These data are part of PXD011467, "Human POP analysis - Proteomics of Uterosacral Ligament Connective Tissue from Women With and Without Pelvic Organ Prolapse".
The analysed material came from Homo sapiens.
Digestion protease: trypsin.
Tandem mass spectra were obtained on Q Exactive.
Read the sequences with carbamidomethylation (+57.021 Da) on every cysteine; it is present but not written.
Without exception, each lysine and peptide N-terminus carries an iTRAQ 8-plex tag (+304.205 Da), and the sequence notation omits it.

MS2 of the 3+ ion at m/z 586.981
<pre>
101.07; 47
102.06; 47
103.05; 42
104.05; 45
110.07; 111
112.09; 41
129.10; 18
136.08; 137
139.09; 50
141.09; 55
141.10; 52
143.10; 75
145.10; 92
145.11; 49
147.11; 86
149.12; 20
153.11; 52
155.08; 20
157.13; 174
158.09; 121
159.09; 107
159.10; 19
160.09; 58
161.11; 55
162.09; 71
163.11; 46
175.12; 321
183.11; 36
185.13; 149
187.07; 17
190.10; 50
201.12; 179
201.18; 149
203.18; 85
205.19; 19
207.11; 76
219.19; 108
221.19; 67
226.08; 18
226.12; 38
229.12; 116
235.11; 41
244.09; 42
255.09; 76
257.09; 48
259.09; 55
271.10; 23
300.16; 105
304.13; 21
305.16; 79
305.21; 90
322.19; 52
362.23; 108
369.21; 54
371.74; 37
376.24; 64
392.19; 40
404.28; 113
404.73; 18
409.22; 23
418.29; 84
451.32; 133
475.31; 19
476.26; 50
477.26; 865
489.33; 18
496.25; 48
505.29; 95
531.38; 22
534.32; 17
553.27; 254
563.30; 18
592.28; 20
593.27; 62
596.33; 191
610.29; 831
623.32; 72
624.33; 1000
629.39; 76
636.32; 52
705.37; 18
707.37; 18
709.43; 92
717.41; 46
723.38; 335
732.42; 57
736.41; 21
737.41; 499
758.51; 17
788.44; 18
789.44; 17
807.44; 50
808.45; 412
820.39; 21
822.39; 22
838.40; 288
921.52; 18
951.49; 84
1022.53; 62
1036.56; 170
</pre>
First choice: GDFIALDLGGSSFR (prob. 99%)
Modified residues: only the fixed ones
Elemental formula: C72[13C]7H123N20[15N]O24
Calculated monoisotopic mass: 1757.9255 Da
Bond coverage: 13 of 13
Organism: Homo sapiens
Precursor neutral mass: 1757.921 Da
Peak labels: 624.33 is b3, 477.26 is b2, 610.29 is y6, 737.41 is b4, 808.45 is b5, 723.38 is y7, 175.12 is y1, 838.40 is y8, 553.27 is y5, 596.33 is a3, 201.12 is int. LD-CO, 157.13 is int. IA-CO, 1036.56 is b7, 185.13 is int. IA, 158.09 is y1-NH3, 229.12 is int. LD, 362.23 is b1, 300.16 is int. ALD, 951.49 is y9, 305.16 is y2-NH3, 207.11 is int. SF-CO, 1022.53 is y10, 593.27 is y6-NH3, 322.19 is y2, 496.25 is y4, 235.11 is int. SF, 112.09 is immonium R-NH3, 392.19 is y3-NH3, 409.22 is y3, 820.39 is y8-H2O, 592.28 is y6-H2O, 705.37 is y7-H2O, 921.52 is b6